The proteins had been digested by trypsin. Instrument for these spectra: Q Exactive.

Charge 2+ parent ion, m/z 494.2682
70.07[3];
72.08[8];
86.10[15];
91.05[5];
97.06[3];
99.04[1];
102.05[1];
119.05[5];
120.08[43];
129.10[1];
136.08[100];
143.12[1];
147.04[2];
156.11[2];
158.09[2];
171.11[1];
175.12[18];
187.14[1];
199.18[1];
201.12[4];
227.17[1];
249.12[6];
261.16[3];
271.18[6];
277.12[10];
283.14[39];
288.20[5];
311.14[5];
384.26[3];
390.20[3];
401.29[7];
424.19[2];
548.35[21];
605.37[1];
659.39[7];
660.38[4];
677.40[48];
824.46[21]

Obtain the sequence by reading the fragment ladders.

Given a precursor m/z of 494.2682 and a charge of 2+, the neutral mass equals 986.522 Da.

Start at 19.018 (water plus a proton) and follow the y series from the C-terminus:
y1 175.12: +156.10 = R
y2 288.20: +113.08 = L/I
y3 401.29: +113.09 = L/I
y4 548.35: +147.06 = F
y5 677.40: +129.05 = E
y6 824.46: +147.06 = F
Intact peptide (MH+) less the final y ion: 163.07 = Y

The peptide assignment is YFEFLIR, for which the calculated mass is 986.523 Da. Note that the steps do not separate L from I.

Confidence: high
Peak labels: 86.10 [imm. L/I], 102.05 [imm. E], 120.08 [imm. F], 136.08 [imm. Y], 158.09 [y1-NH3], 175.12 [y1], 199.18 [internal-LI-CO], 227.17 [internal-LI], 249.12 [internal-FE-CO], 261.16 [internal-FL], 271.18 [y2-NH3], 277.12 [internal-FE], 283.14 [a2], 288.20 [y2], 311.14 [b2], 384.26 [y3-NH3], 390.20 [internal-EFL], 401.29 [y3], 424.19 [internal-FEF], 548.35 [y4], 659.39 [y5-H2O], 660.38 [y5-NH3], 677.40 [y5], 824.46 [y6]